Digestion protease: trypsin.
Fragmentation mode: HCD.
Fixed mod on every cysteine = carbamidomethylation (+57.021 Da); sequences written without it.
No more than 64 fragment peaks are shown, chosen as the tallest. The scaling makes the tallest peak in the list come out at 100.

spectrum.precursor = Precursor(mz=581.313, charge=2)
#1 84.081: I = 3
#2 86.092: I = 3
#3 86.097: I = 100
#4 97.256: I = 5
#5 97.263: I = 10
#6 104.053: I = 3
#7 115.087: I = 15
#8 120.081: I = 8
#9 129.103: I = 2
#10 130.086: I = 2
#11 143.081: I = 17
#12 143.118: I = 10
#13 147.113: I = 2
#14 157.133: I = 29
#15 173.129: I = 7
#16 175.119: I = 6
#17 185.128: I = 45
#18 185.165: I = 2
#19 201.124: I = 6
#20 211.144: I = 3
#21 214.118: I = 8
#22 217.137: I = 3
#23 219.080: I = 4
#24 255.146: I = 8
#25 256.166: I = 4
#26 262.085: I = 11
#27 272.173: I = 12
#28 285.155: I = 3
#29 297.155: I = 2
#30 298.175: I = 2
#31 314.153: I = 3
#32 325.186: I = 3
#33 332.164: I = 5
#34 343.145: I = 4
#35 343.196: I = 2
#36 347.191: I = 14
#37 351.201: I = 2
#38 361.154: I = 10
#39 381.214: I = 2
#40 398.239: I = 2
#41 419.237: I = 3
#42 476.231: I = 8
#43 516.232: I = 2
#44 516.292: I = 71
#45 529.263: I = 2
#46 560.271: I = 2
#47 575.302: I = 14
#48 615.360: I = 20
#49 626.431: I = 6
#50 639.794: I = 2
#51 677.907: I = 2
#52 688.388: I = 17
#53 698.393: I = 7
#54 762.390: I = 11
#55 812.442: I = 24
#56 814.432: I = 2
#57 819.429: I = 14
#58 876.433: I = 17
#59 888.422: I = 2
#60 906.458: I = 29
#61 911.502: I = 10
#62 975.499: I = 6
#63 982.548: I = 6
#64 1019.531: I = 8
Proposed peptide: AALSMIVQ[Deamidated]AEK [0.99]
Chemical formula: C50H88N12O17S
Cleavages seen: 8 of 10
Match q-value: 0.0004
Observed mass: 1160.611 Da
Stretches of unproven order: A9-E10
Matched peaks: 84.081: imm K-NH3, 86.097: imm L/I, 104.053: imm M, 115.087: a2, 129.103: y1-H2O, 130.086: y1-NH3, 143.081: b2, 147.113: y1, 256.166: b3, 314.153: LSM-H2O internal, 325.186: b4-H2O, 332.164: LSM internal, 343.196: b4, 347.191: y3, 476.231: y4, 575.302: y5, 688.388: y6, 819.429: y7, 906.458: y8